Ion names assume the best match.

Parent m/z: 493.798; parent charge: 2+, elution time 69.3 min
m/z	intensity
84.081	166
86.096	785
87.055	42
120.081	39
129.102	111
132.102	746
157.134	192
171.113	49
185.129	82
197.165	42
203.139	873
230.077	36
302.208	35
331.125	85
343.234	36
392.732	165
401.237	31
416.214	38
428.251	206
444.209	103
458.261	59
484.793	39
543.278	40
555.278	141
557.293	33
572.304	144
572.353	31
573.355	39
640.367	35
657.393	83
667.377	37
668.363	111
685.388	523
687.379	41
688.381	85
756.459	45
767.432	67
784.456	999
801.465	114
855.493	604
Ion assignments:
- 132.10: y1+
- 203.14: y2+
- 302.21: y3+
- 343.23: b3+
- 458.26: b4+
- 572.30: b5+
- 685.39: b6+
- 784.46: b7+
- 392.73: b7++
- 855.49: b8+
- 428.25: b8++
- 185.13: y2-H2O+
- 555.28: b5-NH3+
- 667.38: b6-H2O+
- 668.36: b6-NH3+
- 767.43: b7-NH3+
- 657.39: a6+
- 756.46: a7+
- 484.79: precursor-H2O++
- 171.11: internal VA
- 230.08: internal DN
- 331.13: internal TDN
- 444.21: internal LTDN
- 84.08: immonium K-NH3
- 86.10: immonium L/I
- 87.06: immonium N
Peptide call: KLTDNLVAL - very strong
Mods: none
Chemical formula: C44H79N11O14
Intensity explained: 88%
Bond coverage: 6 of 8
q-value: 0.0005
Protein match: Cyclin-dependent kinase 16 (CDK16, Q00536)
Location: 185-193
Order not shown by the fragments: K1-T3

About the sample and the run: The biological material was derived from Homo sapiens. The peptides went into the measurement without being digested by a protease. Fragmentation was carried out by HCD, with Orbitrap Fusion as the instrument.